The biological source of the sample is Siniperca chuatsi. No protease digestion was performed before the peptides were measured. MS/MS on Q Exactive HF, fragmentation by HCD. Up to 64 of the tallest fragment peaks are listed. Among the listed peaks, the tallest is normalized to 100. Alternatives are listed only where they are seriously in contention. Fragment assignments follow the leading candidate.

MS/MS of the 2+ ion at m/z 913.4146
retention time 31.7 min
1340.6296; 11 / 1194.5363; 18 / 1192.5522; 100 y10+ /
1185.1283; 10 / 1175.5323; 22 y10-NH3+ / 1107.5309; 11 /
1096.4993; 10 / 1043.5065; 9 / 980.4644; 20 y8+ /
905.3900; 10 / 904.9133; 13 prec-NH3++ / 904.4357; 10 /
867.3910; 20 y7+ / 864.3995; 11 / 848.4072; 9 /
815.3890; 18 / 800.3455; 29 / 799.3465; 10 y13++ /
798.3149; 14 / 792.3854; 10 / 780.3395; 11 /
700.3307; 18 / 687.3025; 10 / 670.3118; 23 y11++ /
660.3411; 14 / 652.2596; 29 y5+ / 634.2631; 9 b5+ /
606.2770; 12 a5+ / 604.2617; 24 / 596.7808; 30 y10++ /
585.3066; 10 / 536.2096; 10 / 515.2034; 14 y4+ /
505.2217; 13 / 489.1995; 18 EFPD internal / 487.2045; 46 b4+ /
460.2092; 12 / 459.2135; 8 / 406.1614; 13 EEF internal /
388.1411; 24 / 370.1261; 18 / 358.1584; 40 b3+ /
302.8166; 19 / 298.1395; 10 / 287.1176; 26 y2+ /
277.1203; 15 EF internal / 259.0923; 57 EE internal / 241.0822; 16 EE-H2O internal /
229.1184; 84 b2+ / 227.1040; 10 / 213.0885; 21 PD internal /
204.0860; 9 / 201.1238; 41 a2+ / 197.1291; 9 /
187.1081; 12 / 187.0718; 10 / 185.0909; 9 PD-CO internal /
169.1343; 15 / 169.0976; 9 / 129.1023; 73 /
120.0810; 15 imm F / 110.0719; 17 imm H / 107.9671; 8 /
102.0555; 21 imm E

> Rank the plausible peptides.
1. VEEEFPDLSKHNNHM: 99%

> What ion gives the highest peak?
It is y10+ at m/z 1192.5522: the last 10 residues (PDLSKHNNHM), charge 1+.

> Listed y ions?
y2, y4, y5, y7, y8, y10, y11 and y13.

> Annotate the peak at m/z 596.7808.
The annotation at m/z 596.7808 is y10++, which stands for the last 10 residues (PDLSKHNNHM), charge 2+.